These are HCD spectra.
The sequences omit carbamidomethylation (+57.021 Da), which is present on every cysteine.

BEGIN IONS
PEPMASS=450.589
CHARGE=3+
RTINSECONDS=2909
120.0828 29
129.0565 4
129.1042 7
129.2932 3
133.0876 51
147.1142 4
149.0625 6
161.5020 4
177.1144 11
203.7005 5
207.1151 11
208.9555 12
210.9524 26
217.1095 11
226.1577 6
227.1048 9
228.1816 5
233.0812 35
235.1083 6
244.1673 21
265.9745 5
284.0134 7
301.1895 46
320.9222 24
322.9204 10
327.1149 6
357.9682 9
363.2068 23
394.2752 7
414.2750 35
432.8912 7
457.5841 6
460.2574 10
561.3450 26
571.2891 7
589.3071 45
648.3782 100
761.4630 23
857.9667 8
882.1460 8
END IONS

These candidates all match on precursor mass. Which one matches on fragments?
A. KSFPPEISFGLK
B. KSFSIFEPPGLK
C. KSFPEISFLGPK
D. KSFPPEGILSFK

Choice C, KSFPEISFLGPK. b and y ions matched to peaks: 3 for A, 3 for B, 10 for C and 3 for D.

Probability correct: 99%
Peak identities: immonium F (120.0828); y1-H2O+ (129.1042); y1+ (147.1142); int. SF-CO (207.1151); y2-H2O+ (226.1577); int. PE (227.1048); int. SF (235.1083); y2+ (244.1673); y3+ (301.1895); b3+ (363.2068); y4+ (414.2750); b4+ (460.2574); y5+ (561.3450); b5-H2O+ (571.2891); b5+ (589.3071); y6+ (648.3782); y7+ (761.4630)